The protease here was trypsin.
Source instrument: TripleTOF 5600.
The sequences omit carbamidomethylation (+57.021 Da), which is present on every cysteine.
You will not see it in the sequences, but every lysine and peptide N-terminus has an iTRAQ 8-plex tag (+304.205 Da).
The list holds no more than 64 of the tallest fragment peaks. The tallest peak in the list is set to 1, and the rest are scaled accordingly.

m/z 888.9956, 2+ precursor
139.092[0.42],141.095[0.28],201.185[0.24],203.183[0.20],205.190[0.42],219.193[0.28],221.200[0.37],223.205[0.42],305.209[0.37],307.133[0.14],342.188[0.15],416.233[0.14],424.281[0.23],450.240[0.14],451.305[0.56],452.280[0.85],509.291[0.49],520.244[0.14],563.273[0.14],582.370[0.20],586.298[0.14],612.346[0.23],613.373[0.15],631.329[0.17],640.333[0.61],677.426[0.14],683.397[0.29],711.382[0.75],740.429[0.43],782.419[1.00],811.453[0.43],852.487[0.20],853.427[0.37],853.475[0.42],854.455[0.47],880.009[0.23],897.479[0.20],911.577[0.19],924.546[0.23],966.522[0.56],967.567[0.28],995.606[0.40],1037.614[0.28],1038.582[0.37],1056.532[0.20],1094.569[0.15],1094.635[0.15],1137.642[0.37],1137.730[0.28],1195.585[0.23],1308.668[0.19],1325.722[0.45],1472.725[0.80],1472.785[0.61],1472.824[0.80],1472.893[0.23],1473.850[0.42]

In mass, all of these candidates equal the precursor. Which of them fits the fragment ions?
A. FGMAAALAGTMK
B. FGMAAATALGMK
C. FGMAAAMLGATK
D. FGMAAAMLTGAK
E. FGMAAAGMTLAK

A, i.e. FGMAAALAGTMK.

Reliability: secure, 99%
Ion assignments: intact tag = 305.209; a_1 = 424.281; b_1 = 452.280; a_3 = 612.346; b_3 = 640.333; y_3 = 683.397; b_4 = 711.382; y_4 = 740.429; b_5 = 782.419; y_5 = 811.453; p-H2O++ = 880.009; y_6 = 924.546; b_7 = 966.522; y_7 = 995.606; y_9 = 1137.642; b_11-H2O = 1308.668; y_11 = 1325.722